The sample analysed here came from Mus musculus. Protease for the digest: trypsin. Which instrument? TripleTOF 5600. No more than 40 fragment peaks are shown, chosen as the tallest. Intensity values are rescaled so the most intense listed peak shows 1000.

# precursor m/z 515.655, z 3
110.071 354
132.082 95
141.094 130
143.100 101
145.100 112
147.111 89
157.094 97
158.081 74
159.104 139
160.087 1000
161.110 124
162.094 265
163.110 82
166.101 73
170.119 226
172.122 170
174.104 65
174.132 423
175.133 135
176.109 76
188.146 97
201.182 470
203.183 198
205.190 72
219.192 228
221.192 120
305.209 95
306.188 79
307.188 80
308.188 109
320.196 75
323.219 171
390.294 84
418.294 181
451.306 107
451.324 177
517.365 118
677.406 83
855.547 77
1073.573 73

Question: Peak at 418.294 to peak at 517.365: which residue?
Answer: Subtraction gives 99.071, which matches the residue mass of valine (V) (99.068).

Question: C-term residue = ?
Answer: The residue is lysine (K).

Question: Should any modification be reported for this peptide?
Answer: Yes, the peptide bears an iTRAQ 8-plex tag on the N-terminus and an iTRAQ 8-plex tag on K8.

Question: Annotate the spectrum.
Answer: [(110.071, "immonium H"), (390.294, "a1"), (418.294, "b1"), (451.324, "y1"), (517.365, "b2"), (677.406, "y3")]

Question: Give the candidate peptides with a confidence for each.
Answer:
#1 [iTRAQ8plex]-LVLTHPEK[iTRAQ8plex] | probable, 90%

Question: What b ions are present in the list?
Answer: b1 and b2.

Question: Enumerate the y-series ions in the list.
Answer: y1 and y3.

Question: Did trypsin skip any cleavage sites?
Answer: No missed cleavages.